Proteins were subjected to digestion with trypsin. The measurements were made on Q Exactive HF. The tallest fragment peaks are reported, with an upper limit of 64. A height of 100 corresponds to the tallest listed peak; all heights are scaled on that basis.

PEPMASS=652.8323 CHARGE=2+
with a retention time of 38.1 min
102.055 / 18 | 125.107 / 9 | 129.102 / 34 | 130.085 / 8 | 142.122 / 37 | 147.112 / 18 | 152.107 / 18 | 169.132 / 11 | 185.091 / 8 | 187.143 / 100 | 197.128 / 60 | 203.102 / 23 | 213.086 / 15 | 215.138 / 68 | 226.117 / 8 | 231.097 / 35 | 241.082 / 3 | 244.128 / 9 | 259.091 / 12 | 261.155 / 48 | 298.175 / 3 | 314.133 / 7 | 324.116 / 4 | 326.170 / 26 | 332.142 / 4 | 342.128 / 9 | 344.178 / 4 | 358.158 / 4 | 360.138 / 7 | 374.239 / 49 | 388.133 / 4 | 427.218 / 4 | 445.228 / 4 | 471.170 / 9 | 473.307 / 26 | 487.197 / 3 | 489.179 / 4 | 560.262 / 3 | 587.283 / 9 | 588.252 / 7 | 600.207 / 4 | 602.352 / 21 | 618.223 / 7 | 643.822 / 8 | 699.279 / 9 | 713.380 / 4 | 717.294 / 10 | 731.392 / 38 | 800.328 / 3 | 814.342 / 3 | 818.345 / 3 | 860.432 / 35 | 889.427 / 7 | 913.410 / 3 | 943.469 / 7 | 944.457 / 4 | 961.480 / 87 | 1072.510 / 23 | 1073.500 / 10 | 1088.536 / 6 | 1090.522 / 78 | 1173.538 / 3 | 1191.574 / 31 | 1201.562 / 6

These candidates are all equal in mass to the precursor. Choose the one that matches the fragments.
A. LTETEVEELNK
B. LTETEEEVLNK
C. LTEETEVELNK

The answer is B.

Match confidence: very strong
Explained peaks: {"102.055": "Imm-E", "129.102": "y1-18", "130.085": "y1-17", "147.112": "y1", "187.143": "a2", "197.128": "b2-18", "203.102": "int(TE-28)", "213.086": "int(TE-18)", "215.138": "b2", "231.097": "int(TE)", "241.082": "int(EE-18)", "244.128": "y2-17", "259.091": "int(EE)", "261.155": "y2", "314.133": "int(TET-18)", "326.170": "b3-18", "332.142": "int(TET)", "342.128": "int(ETE-18)", "344.178": "b3", "358.158": "int(EEV)", "360.138": "int(ETE)", "374.239": "y3", "388.133": "int(EEE)", "427.218": "b4-18", "445.228": "b4", "473.307": "y4", "489.179": "int(ETEE)", "587.283": "y10-18^2+", "602.352": "y5", "643.822": "parent-18^2+", "713.380": "y6-18", "731.392": "y6", "814.342": "b7-18", "860.432": "y7", "913.410": "b8-18", "943.469": "y8-18", "944.457": "y8-17", "961.480": "y8", "1072.510": "y9-18", "1073.500": "y9-17", "1090.522": "y9", "1191.574": "y10"}